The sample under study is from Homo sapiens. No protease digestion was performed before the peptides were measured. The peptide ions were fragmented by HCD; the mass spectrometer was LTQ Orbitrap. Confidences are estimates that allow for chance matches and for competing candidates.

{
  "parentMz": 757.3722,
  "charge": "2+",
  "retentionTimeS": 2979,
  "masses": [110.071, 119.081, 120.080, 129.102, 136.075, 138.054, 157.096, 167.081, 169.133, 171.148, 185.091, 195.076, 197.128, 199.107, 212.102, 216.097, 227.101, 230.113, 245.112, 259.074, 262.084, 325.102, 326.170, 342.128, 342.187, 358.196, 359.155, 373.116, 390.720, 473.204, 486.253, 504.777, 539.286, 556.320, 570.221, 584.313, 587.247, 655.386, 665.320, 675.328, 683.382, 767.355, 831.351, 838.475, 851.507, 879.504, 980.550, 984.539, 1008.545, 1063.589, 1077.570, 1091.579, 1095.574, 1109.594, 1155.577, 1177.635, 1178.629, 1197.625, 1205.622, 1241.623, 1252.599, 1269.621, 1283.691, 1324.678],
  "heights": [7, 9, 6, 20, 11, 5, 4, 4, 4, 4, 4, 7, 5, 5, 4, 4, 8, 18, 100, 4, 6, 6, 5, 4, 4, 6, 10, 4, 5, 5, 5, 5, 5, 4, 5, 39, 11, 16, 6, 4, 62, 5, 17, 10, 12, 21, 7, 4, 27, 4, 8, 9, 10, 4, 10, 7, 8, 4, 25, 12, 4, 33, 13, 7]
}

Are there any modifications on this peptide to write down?
Yes. On the peptide: oxidation on M10.

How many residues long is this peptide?
13 residues in total.

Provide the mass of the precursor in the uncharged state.
Result 1512.730 Da; calc: (m/z − 1.00728) × 2.

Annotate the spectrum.
245.112 is y(2)+ +PE, 359.155 is y(3)+ +N, 831.351 is y(7)+, 342.187 is b(3)+ +GQR, 584.313 is b(5)+ +LE, 683.382 is b(6)+ +V, 390.720 is b(7)++ +P, 879.504 is b(8)+ +V, 1008.545 is b(9)+ +E, 504.777 is b(9)++, 1155.577 is b(10)+ +M[+15.9949], 1269.621 is b(11)+ +N, 227.101 is y(2)-H2O+, 342.128 is y(3)-NH3+, 767.355 is y(7)-CH4SO+, 1091.579 is b(10)-CH4SO+, 1205.622 is b(11)-CH4SO+, 1252.599 is b(11)-NH3+, 675.328 is b(12)-NH3++, 556.320 is a(5)+, 655.386 is a(6)+, 851.507 is a(8)+, 980.550 is a(9)+, 1241.623 is a(11)+, 169.133 is internal VP-CO, 197.128 is internal VP, 212.102 is internal NP, 262.084 is internal M[+15.9949]N, 326.170 is internal EVP, 473.204 is internal PVEM[+15.9949], 587.247 is internal PVEM[+15.9949]N

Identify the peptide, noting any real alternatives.
GQRLEVPVEM[+15.9949]NPE (0.99)